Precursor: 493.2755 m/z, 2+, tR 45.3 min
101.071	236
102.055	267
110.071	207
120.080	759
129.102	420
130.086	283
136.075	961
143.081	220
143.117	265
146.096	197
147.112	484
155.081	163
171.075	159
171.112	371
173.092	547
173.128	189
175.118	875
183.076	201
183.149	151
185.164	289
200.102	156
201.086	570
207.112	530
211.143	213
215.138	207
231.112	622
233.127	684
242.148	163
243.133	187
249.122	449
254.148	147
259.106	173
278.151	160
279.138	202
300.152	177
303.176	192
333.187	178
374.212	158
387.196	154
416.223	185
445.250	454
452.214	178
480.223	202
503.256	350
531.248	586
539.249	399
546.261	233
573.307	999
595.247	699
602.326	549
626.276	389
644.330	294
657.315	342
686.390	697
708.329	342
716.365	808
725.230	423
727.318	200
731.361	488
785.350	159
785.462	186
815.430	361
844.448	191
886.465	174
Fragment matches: y1 (175.118), y2 (303.176), y3 (374.212), y4 (445.250), y5 (573.307), y6 (686.390), y7 (785.462), b2 (201.086), b3 (300.152), b2-H2O (183.076), a1 (102.055), a2 (173.092), immonium Q (101.071)
Best hit: EAVIQAAQR, 99%
PTMs: none | Molecular formula: C41H72N14O14 | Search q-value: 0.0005 | From protein: Glutamate-1-semialdehyde 2,1-aminomutase (hemL, Q9KU97) | Location: 73-81 | Neutral mass: 984.536 Da | Residues the ladder does not order: E1-A2

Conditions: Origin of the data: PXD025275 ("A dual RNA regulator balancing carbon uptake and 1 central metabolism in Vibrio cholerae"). Sample organism: Vibrio cholerae O1 biovar El Tor str. N16961. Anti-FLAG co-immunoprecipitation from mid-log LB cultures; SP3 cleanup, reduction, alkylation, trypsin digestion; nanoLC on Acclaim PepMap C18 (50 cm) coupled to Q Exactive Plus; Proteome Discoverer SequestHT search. Experimental condition: material: cell lysate immunoprecipitate; genotype: wild type with empty vector control; treatment: anti-FLAG pull-down; medium: LB; time: mid-log phase. enzyme=trypsin. Acquisition details: instrument Q Exactive Plus, fragmentation HCD.